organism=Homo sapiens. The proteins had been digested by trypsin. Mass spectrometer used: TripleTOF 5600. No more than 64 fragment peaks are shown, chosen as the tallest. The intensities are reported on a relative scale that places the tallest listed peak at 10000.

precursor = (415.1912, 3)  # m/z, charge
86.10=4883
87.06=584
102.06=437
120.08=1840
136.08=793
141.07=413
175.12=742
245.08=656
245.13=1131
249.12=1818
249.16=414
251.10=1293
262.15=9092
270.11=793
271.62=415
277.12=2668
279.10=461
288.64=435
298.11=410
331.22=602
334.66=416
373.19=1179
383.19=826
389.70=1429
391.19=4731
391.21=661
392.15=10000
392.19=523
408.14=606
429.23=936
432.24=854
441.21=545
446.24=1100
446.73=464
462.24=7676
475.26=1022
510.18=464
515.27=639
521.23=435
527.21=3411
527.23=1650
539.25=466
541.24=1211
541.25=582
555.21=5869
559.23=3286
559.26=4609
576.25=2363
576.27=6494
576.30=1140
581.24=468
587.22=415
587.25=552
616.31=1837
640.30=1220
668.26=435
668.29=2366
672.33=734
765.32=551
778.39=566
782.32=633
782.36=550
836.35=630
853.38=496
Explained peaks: {"y1": 175.12, "y2": 262.15, "y3": 391.19, "y4": 462.24, "y5": 576.27, "y5^2+": 288.64, "b2": 277.12, "b3": 392.15, "b4": 555.21, "b5": 668.29, "b7": 853.38, "y2-NH3": 245.13, "y3-H2O": 373.19, "y5-NH3": 559.26, "y6-NH3": 672.33, "b6-NH3": 765.32, "b7-NH3": 836.35, "a2": 249.12, "a5": 640.30, "int. DY-CO": 251.10, "int. DY": 279.10, "int. DYL": 392.19, "int. EDY": 408.14, "L/I immonium": 86.10, "F immonium": 120.08, "Y immonium": 136.08}
Suggested sequence: FEDYLNAESR
Reliability: 0.99
Modified residues: none
Calculated monoisotopic mass: 1242.5517 Da
Bond coverage: 8 of 9
Source protein: Septin-7 (SEPTIN7, Q16181)
Organism: Homo sapiens